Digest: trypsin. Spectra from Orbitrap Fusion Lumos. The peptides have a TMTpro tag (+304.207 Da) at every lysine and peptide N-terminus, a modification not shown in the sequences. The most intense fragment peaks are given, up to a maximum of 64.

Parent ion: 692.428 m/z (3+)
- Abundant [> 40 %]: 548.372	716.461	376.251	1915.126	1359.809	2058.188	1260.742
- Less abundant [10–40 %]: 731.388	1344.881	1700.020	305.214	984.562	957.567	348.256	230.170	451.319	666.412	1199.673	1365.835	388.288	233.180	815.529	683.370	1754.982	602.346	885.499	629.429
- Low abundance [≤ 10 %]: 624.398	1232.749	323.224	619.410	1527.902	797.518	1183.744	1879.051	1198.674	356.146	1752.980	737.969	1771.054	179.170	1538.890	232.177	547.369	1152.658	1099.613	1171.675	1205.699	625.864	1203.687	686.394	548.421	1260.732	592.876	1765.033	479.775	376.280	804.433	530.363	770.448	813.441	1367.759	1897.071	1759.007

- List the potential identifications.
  {"APEEPKVPAPK": "firm"}

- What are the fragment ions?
  cleaved tag (305.214), a1 (348.256), internal PEE (356.146), b1 (376.251), y1 (451.319), y2-H2O (530.363), y2 (548.372), b3 (602.346), y3 (619.410), internal PKV (629.429), y4 (716.461), b4 (731.388), internal PKVPA (797.518), y5 (815.529), internal PEEPK (885.499), internal PEEPKV (984.562), a6 (1232.749), b6 (1260.742), y7 (1344.881), b7 (1359.809), b9 (1527.902), y10 (1700.020)

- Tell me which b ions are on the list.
  b1, b3, b4, b6, b7 and b9.

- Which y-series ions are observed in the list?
  y1, y2, y3, y4, y5, y7 and y10.